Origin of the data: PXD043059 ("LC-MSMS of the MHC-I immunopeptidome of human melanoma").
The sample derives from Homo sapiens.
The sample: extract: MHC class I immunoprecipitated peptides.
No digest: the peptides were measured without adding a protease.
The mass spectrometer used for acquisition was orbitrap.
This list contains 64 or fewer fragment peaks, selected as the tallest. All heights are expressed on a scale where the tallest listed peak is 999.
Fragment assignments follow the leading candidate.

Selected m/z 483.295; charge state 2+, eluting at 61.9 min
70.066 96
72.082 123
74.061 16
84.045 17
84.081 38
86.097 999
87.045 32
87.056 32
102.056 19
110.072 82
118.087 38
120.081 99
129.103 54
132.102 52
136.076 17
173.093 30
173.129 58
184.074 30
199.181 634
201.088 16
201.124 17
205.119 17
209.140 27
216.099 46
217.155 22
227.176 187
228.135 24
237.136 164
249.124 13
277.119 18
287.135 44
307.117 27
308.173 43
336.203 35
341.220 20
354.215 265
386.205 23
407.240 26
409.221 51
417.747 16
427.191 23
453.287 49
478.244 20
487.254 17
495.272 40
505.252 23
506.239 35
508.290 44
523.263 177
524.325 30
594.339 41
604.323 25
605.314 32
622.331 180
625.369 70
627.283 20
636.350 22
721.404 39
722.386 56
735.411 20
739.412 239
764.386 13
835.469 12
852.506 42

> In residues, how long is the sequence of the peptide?
A total of 9 residues.

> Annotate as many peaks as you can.
118.087 → y1+
217.155 → y2+
354.215 → y3+
453.287 → y4+
524.325 → y5+
625.369 → y6+
739.412 → y7+
227.176 → b2+
341.220 → b3+
336.203 → y3-H2O+
721.404 → y7-H2O+
722.386 → y7-NH3+
835.469 → y8-NH3+
417.747 → y8-H2O++
199.181 → a2+
173.093 → int(TA)
209.140 → int(VH-CO)
216.099 → int(NT)
228.135 → int(LN)
237.136 → int(VH)
287.135 → int(NTA)
308.173 → int(AVH)
386.205 → int(NTAV)
407.240 → int(AVHV)
409.221 → int(TAVH)
72.082 → immonium V
74.061 → immonium T
86.097 → immonium L/I
87.056 → immonium N
110.072 → immonium H

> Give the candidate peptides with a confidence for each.
LLNTAVHVV
Confidence in the match: 99%

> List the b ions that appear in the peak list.
b2 and b3.

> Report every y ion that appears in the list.
y1, y2, y3, y4, y5, y6 and y7.

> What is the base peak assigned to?
The signal at m/z 86.097 corresponds to immonium L/I, namely the immonium ion of leucine or isoleucine.

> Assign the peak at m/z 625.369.
m/z 625.369: y6+, the last 6 residues (TAVHVV), charge 1+.